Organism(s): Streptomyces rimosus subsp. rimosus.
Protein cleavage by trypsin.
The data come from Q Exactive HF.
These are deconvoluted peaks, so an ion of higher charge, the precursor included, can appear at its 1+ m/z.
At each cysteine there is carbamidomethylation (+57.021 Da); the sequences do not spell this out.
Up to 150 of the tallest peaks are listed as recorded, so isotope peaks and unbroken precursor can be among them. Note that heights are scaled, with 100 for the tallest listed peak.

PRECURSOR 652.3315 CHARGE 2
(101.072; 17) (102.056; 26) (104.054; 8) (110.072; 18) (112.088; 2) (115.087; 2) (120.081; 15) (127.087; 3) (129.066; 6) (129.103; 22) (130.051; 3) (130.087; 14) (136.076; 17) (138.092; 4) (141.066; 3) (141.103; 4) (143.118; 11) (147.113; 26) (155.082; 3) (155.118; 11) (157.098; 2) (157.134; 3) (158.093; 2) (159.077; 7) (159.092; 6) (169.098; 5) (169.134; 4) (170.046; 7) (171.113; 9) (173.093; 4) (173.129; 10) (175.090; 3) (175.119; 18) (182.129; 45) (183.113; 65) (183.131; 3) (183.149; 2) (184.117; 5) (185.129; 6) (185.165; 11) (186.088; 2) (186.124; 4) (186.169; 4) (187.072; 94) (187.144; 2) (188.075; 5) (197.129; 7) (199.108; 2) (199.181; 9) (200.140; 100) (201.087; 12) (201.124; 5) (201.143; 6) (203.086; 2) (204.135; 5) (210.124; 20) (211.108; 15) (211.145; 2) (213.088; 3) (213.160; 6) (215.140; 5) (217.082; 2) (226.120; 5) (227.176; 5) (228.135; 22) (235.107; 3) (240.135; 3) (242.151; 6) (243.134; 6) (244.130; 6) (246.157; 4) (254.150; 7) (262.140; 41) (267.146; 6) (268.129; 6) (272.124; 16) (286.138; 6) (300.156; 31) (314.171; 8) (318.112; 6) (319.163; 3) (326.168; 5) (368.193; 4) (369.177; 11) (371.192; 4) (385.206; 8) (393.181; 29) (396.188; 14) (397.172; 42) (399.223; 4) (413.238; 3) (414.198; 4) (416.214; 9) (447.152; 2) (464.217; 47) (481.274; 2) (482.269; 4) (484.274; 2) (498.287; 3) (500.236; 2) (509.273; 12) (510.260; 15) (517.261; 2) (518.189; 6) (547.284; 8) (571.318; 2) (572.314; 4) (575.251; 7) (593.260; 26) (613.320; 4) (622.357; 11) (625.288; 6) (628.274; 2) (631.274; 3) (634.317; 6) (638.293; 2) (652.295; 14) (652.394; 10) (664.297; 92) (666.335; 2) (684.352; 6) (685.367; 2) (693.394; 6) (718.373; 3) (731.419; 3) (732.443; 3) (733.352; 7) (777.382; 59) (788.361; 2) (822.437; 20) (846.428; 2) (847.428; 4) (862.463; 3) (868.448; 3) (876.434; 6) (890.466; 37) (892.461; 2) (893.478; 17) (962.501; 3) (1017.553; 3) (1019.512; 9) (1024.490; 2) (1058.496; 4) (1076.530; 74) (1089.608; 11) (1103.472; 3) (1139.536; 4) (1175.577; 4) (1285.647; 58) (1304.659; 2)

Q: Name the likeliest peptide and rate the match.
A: QVGELIAEAMDK
Chance of being right: 0.99

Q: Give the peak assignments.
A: a1 at 101.07; immonium E at 102.06; immonium M at 104.05; y1-H2O at 129.10; y1-NH3 at 130.09; y1 at 147.11; internal VG at 157.10; internal IA-CO at 157.13; internal GE-CO at 159.08; internal AE-CO at 173.09; internal AM-CO at 175.09; internal IA at 185.13; internal GE at 187.07; internal GE 13C at 188.08; internal LI-CO at 199.18; a2 at 200.14; internal AE at 201.09; a2 13C at 201.14; internal AM at 203.09; b2-H2O at 210.12; b2-NH3 at 211.11; internal EL-CO at 215.14; internal LI at 227.18; b2 at 228.14; internal EL at 243.13; y2-H2O at 244.13; y2 at 262.14; b3-H2O at 267.15; b3-NH3 at 268.13; internal AEA at 272.12; internal VGE at 286.14; internal GEL at 300.16; internal IAE at 314.17; internal AMD at 318.11; internal IAEA at 385.21; y3 at 393.18; b4-H2O at 396.19; b4-NH3 at 397.17; internal VGEL at 399.22; internal GELI at 413.24; b4 at 414.20; internal EAMD at 447.15; y4 at 464.22; b5-H2O at 509.27; y9^2 at 510.26; y5-H2O at 575.25; y5 at 593.26; b6-H2O at 622.36; y6 at 664.30; b7-H2O at 693.39; y7 at 777.38; b8-H2O at 822.44; y8 at 890.47; b9-H2O at 893.48; y9 at 1019.51; y10 at 1076.53; b11-H2O at 1139.54

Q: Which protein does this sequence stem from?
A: Chaperonin GroEL (groL2, A0ABY3Z609), residues 155 to 166.

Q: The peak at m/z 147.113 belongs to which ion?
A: m/z: 147.113 | Ion: y1 | Description: the last residue (K), charge 1+